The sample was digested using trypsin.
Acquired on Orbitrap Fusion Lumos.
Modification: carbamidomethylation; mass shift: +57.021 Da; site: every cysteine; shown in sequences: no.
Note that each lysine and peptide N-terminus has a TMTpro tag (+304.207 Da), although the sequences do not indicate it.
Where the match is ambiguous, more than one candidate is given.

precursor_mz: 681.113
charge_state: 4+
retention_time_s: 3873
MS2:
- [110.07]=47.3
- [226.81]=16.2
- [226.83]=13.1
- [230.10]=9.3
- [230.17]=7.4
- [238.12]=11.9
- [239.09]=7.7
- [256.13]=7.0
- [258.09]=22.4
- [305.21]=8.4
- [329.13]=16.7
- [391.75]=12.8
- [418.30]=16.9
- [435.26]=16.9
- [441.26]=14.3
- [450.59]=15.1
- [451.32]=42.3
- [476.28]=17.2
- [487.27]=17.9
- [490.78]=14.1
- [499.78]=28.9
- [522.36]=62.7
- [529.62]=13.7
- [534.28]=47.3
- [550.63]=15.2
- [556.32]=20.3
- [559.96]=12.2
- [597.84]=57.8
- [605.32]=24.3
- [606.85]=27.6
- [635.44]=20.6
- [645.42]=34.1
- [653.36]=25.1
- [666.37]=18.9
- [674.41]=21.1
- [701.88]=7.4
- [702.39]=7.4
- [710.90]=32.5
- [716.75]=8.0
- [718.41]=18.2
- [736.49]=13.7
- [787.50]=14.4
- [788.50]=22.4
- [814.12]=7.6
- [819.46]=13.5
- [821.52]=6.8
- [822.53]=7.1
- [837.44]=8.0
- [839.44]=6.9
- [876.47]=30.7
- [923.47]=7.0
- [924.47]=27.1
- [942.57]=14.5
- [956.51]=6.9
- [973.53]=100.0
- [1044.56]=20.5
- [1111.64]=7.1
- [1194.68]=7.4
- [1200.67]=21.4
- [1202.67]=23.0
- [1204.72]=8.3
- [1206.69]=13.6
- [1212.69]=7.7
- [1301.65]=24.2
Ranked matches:
* LLNHSELTHAPCAPGTLETLSR | 99%
Mods: only the fixed ones; Theoretical neutral mass: 2720.4240 Da; Explained intensity: 59%; Backbone bonds with an ion: 16 of 21; Precursor neutral mass: 2720.423 Da
Interpreted peaks: 110.07 imm H | 230.10 int PC-CO | 238.12 int PGT-H2O | 256.13 int PGT | 258.09 int PC | 305.21 cleaved tag | 329.13 int APC | 391.75 b4++ | 418.30 b1+ | 435.26 b5++ | 450.59 b9+++ | 476.28 y4+ | 487.27 y9++ | 490.78 b6-H2O++ | 499.78 b6++ | 556.32 b7++ | 559.96 b12+++ | 597.84 b8-H2O++ | 605.32 y5+ | 606.85 b8++ | 645.42 b3+ | 666.37 b9-H2O++ | 701.88 b10-H2O++ | 702.39 b10-H2O++ isotope | 710.90 b10++ | 718.41 y6+ | 819.46 y7+ | 839.44 b12++ | 876.47 y8+ | 973.53 y9+ | 1044.56 y10+ | 1111.64 b7+ | 1194.68 b8-H2O+ | 1212.69 b8+ | 1301.65 y12+
Probably mixed in: GFEQASPSTVTLAK [z=3] - 451.32 y1+ | 522.36 y2+ | 635.44 y3+ | 736.49 y4+ | 837.44 b5+ | 924.47 b6+